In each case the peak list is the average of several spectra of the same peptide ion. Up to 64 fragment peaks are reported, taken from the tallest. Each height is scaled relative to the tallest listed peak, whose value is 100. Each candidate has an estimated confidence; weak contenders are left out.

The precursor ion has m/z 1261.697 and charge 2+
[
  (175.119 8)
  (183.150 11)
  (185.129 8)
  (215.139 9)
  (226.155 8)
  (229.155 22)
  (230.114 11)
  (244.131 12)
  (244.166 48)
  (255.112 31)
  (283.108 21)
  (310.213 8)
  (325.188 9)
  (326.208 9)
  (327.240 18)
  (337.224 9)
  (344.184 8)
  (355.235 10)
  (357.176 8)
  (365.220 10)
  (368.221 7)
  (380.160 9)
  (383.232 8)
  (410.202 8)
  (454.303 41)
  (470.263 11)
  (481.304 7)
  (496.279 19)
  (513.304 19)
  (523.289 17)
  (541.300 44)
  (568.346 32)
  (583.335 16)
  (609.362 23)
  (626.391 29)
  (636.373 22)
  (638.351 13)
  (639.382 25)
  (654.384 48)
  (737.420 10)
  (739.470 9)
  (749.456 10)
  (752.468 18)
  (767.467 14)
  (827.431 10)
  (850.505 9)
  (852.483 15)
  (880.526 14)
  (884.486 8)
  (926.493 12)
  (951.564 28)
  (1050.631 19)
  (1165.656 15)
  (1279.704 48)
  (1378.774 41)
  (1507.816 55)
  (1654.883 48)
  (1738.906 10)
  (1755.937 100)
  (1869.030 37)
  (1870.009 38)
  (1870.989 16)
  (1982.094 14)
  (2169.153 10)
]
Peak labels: 244.166 (y2 +PK); 454.303 (y4 +PL); 568.346 (y5 +N); 639.382 (y6 +A); 752.468 (y7 +L); 880.526 (y8 +Q); 951.564 (y9 +A); 1050.631 (y10 +V); 1165.656 (y11 +D); 1279.704 (y12 +N); 1378.774 (y13 +V); 1507.816 (y14 +E); 1654.883 (y15 +F); 1755.937 (y16 +T); 1869.030 (y17 +I); 1982.094 (y18 +L); 185.129 (b2 +LA); 355.235 (b4 +GI); 541.300 (b6 +GE); 654.384 (b7 +L); 767.467 (b8 +I); 226.155 (y2-H2O); 1738.906 (y16-NH3); 926.493 (y17-NH3++); 337.224 (b4-H2O); 523.289 (b6-H2O); 636.373 (b7-H2O); 749.456 (b8-H2O); 850.505 (b9-H2O); 327.240 (a4); 513.304 (a6); 626.391 (a7); 739.470 (a8); 215.139 (internal IT); 325.188 (internal NPL); 357.176 (internal GIGE); 1870.009 (y17 isotope); 1870.989 (y17 2nd isotope)
Hits:
1) LAGIGELITFEVNDVAQLANPLPK (confidence 99%)
Calculated monoisotopic mass: 2521.3792 Da
Explained intensity: 75%

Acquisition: Material from Escherichia coli was analysed. For these spectra the fragmentation method was HCD.